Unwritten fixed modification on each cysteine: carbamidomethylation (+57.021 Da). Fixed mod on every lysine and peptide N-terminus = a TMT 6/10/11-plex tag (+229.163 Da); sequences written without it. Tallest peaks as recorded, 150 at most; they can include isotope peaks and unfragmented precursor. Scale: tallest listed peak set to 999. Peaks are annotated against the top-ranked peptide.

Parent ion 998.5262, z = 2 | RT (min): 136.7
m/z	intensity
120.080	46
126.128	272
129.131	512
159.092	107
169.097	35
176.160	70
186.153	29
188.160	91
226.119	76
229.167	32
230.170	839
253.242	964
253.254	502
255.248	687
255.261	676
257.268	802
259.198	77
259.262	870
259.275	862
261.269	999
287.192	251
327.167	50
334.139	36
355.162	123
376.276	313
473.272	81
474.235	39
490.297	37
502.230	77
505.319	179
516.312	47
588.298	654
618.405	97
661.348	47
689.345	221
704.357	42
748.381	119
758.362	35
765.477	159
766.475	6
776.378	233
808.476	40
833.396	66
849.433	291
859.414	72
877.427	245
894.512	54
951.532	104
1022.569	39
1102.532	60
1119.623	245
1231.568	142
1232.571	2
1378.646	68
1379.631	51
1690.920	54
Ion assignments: 230.170: whole tag, 588.298: b_3, 129.131: reporter, 376.276: y_1, 849.433: a_6, 126.128: reporter, 287.192: b_1, 877.427: b_6, 1119.623: y_8, 776.378: b_5, 689.345: b_4, 505.319: y_2, 765.477: y_4, 1231.568: b_10, 355.162: int(PAGE), 748.381: a_5, 159.092: W immonium, 951.532: y_6, 618.405: y_3, 473.272: b_2, 502.230: int(PAGEF), 259.198: a_1, 226.119: int(PAG), 859.414: b_6-H2O, 1378.646: b_11, 1102.532: b_9, 894.512: y_5, 327.167: int(TPAG), 661.348: a_4, 120.080: F immonium, 1022.569: y_7, 334.139: int(GEF), 758.362: b_5-H2O, 766.475: y_4 M+1, 1232.571: b_10 M+1
Putative peptide: GWDTSTPAGEFIEK
Reliability: 0.99
Modified residues: only the fixed ones
Formula: C85[13C]8H140N18[15N]2O28
Precursor error: +1.2 ppm
Matched intensity: 46%
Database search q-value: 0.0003
Residues whose order the peaks leave open: none

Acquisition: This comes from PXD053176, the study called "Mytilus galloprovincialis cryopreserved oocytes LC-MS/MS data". Organism: Mytilus galloprovincialis. Sample details: material: oocytes; multiplexed conditions: seawater control, DMSO 1.5 M, ethylene glycol 1.5 M, each cryoprotectant with flash freezing or monitored slow freezing; fraction: 4. The digesting enzyme was trypsin. MS/MS acquired on LTQ Orbitrap Elite.